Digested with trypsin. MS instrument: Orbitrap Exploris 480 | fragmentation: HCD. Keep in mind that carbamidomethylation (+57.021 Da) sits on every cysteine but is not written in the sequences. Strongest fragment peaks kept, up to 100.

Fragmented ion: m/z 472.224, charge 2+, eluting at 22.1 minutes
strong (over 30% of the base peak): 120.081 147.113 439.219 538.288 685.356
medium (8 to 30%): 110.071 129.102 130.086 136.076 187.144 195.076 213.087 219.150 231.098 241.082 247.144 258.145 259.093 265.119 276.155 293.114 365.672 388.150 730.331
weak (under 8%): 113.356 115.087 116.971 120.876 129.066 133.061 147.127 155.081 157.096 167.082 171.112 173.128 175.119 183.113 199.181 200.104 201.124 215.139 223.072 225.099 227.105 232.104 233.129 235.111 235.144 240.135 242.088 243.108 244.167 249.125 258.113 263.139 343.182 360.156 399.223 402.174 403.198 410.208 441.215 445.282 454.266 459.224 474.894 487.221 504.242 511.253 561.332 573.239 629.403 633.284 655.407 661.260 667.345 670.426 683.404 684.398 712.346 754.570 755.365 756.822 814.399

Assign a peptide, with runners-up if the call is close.
- EEFVYEK [99%]

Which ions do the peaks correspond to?
147.113 → y1
276.155 → y2
439.219 → y3
538.288 → y4
685.356 → y5
343.182 → y5^2+
814.399 → y6
259.093 → b2
129.102 → y1-H2O
130.086 → y1-NH3
258.145 → y2-H2O
667.345 → y5-H2O
241.082 → b2-H2O
388.150 → b3-H2O
487.221 → b4-H2O
231.098 → a2
219.150 → int. FV-CO
235.144 → int. VY-CO
247.144 → int. FV
263.139 → int. VY
265.119 → int. YE-CO
293.114 → int. YE
410.208 → int. FVY
120.081 → imm F
136.076 → imm Y

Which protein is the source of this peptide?
Endophilin-B1 (Sh3glb1, Q9JK48), residues 76 to 82.

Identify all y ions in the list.
y1, y2, y3, y4, y5 and y6.

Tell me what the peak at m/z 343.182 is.
Peak at m/z 343.182, assigned y5^2+: the last 5 residues (FVYEK), charge 2+.

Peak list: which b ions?
b2.